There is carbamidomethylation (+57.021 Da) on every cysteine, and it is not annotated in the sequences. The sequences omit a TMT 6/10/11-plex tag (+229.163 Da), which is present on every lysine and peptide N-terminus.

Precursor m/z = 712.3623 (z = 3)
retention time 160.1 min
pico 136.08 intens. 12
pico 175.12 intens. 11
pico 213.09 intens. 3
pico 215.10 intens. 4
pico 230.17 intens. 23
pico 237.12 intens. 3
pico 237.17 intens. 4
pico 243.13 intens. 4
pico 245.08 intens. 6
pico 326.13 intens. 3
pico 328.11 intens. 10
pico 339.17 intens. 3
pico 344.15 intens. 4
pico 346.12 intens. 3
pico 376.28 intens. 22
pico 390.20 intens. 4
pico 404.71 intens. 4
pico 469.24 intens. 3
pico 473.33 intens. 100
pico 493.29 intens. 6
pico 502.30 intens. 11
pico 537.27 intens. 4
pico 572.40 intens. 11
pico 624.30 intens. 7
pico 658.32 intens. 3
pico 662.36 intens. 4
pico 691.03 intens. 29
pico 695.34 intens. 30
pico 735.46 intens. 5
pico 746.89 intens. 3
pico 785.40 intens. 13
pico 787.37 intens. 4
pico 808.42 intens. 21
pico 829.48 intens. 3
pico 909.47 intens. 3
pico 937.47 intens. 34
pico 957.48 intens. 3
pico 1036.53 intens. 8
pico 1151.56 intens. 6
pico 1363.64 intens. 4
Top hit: M[Oxidation]ESEELADRVLDVVER, probability 0.90
Modifications: oxidation on M1 | Chemical formula: C86[13C]4H152N23[15N]O33S | Theoretical neutral mass: 2134.0779 Da | Error: -6.0 ppm | Bonds covered: 4 of 15 | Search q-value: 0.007 | Order not shown by the fragments: M1-D8, V10-D12, V13-E15
Ions assigned:
pico 136.08 intens. 12 <?>
pico 175.12 intens. 11 <y1>
pico 213.09 intens. 3 <?>
pico 215.10 intens. 4 <?>
pico 230.17 intens. 23 <whole tag>
pico 237.12 intens. 3 <?>
pico 237.17 intens. 4 <?>
pico 243.13 intens. 4 <?>
pico 245.08 intens. 6 <?>
pico 326.13 intens. 3 <?>
pico 328.11 intens. 10 <?>
pico 339.17 intens. 3 <?>
pico 344.15 intens. 4 <?>
pico 346.12 intens. 3 <?>
pico 376.28 intens. 22 <?>
pico 390.20 intens. 4 <?>
pico 404.71 intens. 4 <?>
pico 469.24 intens. 3 <?>
pico 473.33 intens. 100 <?>
pico 493.29 intens. 6 <y8 2+>
pico 502.30 intens. 11 <y4>
pico 537.27 intens. 4 <?>
pico 572.40 intens. 11 <?>
pico 624.30 intens. 7 <?>
pico 658.32 intens. 3 <b4-CH4SO>
pico 662.36 intens. 4 <?>
pico 691.03 intens. 29 <precursor-CH4SO 3+>
pico 695.34 intens. 30 <?>
pico 735.46 intens. 5 <?>
pico 746.89 intens. 3 <?>
pico 785.40 intens. 13 <?>
pico 787.37 intens. 4 <b5-CH4SO>
pico 808.42 intens. 21 <?>
pico 829.48 intens. 3 <y7>
pico 909.47 intens. 3 <?>
pico 937.47 intens. 34 <?>
pico 957.48 intens. 3 <?>
pico 1036.53 intens. 8 <?>
pico 1151.56 intens. 6 <?>
pico 1363.64 intens. 4 <?>

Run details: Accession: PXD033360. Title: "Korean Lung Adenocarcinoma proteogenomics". organism=Homo sapiens. Recorded for this sample: material: lung tissue; clinical group: never-smoker lung adenocarcinoma without EGFR or ALK alteration; extract: tryptic peptides, high-pH reversed-phase fraction, global proteome; fraction: 13. Cleavage enzyme: trypsin. Spectra from Q Exactive, fragmentation method HCD.